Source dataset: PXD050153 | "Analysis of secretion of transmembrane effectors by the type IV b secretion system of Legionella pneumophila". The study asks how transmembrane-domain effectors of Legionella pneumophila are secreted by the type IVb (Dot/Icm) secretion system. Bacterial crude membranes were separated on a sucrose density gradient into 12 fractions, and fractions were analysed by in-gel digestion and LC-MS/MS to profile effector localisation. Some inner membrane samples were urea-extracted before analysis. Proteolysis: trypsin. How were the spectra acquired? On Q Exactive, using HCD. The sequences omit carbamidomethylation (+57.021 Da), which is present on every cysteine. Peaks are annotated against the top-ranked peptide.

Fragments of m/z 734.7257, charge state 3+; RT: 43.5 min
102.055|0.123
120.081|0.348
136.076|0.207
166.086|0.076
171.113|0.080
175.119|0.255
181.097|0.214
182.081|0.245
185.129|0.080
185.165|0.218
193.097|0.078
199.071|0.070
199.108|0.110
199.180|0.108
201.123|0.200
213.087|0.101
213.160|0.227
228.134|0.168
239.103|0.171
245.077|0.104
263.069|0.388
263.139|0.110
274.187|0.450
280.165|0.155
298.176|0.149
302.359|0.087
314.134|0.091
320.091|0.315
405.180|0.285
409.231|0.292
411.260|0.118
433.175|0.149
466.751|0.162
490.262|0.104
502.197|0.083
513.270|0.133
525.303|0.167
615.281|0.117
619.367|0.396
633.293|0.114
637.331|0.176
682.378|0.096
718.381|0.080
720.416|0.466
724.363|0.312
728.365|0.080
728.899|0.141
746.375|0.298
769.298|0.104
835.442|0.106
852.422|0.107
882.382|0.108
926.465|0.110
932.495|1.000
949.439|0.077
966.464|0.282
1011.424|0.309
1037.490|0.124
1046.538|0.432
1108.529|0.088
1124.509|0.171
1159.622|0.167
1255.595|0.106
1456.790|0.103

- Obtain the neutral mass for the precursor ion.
  A neutral mass of 2201.155 Da follows from (m/z − 1.00728) × 3.

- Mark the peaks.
  * 175.119 = y1 +R
* 409.231 = y3 +PH
* 619.367 = y5 +PL
* 720.416 = y6 +T
* 835.442 = y7 +D
* 932.495 = y8 +P
* 466.751 = y8^2
* 1046.538 = y9 +N
* 1159.622 = y10 +L
* 1456.790 = y13 +PTV
* 728.899 = y13^2
* 263.069 = b2 +M(ox)D
* 320.091 = b3 +G
* 433.175 = b4 +I
* 633.293 = b6 +SL
* 746.375 = b7 +L
* 199.071 = b2-CH4SO
* 502.197 = b5-H2O
* 615.281 = b6-H2O
* 682.378 = b7-CH4SO
* 728.365 = b7-H2O
* 926.465 = b9-H2O
* 405.180 = a4
* 718.381 = a7
* 171.113 = int GI
* 181.097 = int PT-H2O
* 185.165 = int VL-CO
* 199.108 = int PT
* 201.123 = int IS
* 213.087 = int PD
* 213.160 = int VL
* 228.134 = int LN
* 280.165 = int PTV-H2O
* 298.176 = int PTV
* 314.134 = int PDT
* 411.260 = int SLLP
* 525.303 = int PTVLN

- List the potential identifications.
  M(ox)DGISLLPTVLNPDTPLPHR, probability 0.99

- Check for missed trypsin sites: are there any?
  None present.